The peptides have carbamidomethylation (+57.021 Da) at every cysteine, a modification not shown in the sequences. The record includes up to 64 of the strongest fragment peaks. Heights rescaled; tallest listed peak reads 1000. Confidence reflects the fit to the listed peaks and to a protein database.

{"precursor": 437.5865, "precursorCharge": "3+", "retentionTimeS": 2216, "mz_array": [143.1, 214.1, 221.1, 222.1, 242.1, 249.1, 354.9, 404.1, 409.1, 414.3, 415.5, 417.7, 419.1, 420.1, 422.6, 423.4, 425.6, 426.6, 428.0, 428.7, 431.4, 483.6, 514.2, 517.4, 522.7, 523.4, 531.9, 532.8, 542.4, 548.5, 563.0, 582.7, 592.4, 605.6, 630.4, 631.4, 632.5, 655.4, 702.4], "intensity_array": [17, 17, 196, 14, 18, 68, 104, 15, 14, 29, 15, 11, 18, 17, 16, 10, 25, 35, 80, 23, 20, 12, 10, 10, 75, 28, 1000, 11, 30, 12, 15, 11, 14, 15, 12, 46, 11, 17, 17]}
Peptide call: TFPLHTPKIEK (prob. 99%)
Mods: none
Molecular formula: C62H99N15O16
Monoisotopic mass: 1309.7394 Da
Bond coverage: 2 of 10
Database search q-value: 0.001
Protein: Large ribosomal subunit protein bL19 (rplS, A6QGE1)
Organism: Staphylococcus aureus
Neutral mass: 1309.738 Da
Assignments: 531.9 -> y9++, 221.1 -> a2+, 354.9 -> y9+++, 249.1 -> b2+, 426.6 -> y7++

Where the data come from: Species: Staphylococcus aureus subsp. aureus str. Newman. The study examines how a T-box riboswitch and RNase III/RNase J-mediated RNA decay control the methionine biosynthesis operon metICFE-mdh in Staphylococcus aureus. For proteomics, bacteria grown in chemically defined medium without methionine were given methionine and sampled over time, both for label-free protein quantification and for protein half-life determination by a SILAC-style heavy/light arginine and lysine medium switch. The sample: strain: Newman; material: cells; medium: chemically defined medium without methionine; treatment: methionine addition after methionine deprivation; dose: 10 mM methionine; time: 60 min after methionine addition; method: Orbitrap Elite, label-free. enzyme=trypsin. Fragmentation method: CID. The fragment scans are low resolution (about ±0.5 m/z).